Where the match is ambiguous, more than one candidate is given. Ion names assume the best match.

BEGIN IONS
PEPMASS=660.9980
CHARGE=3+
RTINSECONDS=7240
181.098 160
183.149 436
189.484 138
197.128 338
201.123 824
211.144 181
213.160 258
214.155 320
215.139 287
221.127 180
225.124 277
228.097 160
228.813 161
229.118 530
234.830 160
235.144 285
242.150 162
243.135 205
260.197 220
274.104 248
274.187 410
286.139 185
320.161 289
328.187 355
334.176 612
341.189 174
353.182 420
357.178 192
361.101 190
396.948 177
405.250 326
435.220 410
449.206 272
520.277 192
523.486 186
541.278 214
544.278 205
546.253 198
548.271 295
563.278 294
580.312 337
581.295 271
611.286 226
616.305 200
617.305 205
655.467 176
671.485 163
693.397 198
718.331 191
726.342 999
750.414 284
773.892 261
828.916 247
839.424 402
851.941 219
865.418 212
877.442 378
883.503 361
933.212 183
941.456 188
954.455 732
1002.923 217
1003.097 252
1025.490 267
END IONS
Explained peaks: y6 = 726.342, y8 = 954.455, b3-NH3 = 353.182, y4 = 435.220, y7 = 839.424, b5-H2O = 580.312, a2 = 214.155, y5 = 563.278, b7-H2O = 750.414, b2-NH3 = 225.124, b5-NH3 = 581.295, y9 = 1025.490, int(SAD) = 274.104, y5-NH3 = 546.253, b6-H2O = 693.397, int(QLD) = 357.178, int(DIG) = 286.139, b2 = 242.150
Possible peptides:
* QLQLDIGTSADLYQNSSK (90%)
Modified residues: none
Molecular formula: C84H137N23O32
Calculated mass: 1979.9800 Da
Precursor mass error: -3.9 ppm
Share of listed intensity explained: 34%
Bond coverage: 7 of 17
Protein: DUF1207 domain-containing protein (CT1801, Q8KBI6)
Residues: 61-78
Taxon: Chlorobaculum tepidum
Precursor neutral mass: 1979.972 Da

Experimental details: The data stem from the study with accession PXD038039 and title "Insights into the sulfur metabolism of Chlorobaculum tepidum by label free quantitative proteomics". The biological source of the sample is Chlorobaculum tepidum TLS. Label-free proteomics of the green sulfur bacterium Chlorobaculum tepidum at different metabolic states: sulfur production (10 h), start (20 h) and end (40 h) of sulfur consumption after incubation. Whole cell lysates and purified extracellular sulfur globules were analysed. Sample details: material: whole cell lysate; time: 40 hours post incubation. The digesting enzyme was trypsin. Fragmentation = HCD.